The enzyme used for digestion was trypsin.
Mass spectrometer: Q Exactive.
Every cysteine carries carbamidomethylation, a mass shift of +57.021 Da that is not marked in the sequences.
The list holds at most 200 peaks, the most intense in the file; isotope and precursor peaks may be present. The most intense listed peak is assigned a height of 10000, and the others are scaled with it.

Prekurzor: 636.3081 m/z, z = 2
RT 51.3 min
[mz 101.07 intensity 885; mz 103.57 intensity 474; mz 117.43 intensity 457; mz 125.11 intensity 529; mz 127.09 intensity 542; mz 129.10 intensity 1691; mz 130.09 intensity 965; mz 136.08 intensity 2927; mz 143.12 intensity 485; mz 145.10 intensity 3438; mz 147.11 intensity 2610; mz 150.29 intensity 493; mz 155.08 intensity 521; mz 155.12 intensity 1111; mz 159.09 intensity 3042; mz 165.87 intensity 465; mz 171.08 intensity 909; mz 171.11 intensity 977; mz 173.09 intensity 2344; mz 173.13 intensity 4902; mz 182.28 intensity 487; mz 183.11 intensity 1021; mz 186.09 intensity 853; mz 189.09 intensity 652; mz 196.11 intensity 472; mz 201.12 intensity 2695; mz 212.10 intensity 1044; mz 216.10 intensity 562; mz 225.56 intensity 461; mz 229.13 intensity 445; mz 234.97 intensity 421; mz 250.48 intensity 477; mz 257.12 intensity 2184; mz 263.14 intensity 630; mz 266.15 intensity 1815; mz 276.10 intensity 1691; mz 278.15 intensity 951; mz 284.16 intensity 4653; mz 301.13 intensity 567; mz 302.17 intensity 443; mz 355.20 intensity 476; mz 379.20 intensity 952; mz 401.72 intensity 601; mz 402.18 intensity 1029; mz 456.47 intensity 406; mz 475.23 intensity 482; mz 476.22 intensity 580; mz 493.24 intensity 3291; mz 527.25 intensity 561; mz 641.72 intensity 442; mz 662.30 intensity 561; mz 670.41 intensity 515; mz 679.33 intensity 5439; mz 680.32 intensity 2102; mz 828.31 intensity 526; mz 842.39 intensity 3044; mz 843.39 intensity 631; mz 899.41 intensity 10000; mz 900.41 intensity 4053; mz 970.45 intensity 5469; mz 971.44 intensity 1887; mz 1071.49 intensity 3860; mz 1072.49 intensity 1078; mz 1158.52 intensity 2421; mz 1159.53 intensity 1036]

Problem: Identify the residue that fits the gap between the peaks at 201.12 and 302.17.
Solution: Gap: 101.05 | Match: threonine (T) | Residue mass: 101.05

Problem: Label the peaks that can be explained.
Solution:
  147.11 y1
  278.15 y2
  379.20 y3
  493.24 y4
  679.33 y5
  842.39 y6
  899.41 y7
  970.45 y8
  1071.49 y9
  1158.52 y10
  201.12 b2
  302.17 b3
  129.10 y1-18
  130.09 y1-17
  475.23 y4-18
  476.22 y4-17
  662.30 y5-17
  527.25 y9-18^2+
  183.11 b2-18
  284.16 b3-18
  355.20 b4-18
  173.13 a2
  145.10 internal TA-28
  155.08 internal TA-18
  171.08 internal ST-18
  173.09 internal TA
  189.09 internal ST
  216.10 internal NT
  301.13 internal WN
  402.18 internal WNT
  136.08 immonium Y
  159.09 immonium W
  680.32 y5 M+1
  900.41 y7 M+1
  1159.53 y10 M+1

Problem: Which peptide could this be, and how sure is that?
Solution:
1. LSTAGYWNTMK [0.99]

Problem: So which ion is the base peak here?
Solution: The ion at m/z 899.41 is y7, corresponding to the last 7 residues (GYWNTMK), charge 1+.

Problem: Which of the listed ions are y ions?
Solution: y1, y2, y3, y4, y5, y6, y7, y8, y9 and y10.

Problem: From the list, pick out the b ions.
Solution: b2 and b3.

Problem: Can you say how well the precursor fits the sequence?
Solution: From the calculated m/z, 636.3081, an error of 0.0 ppm follows.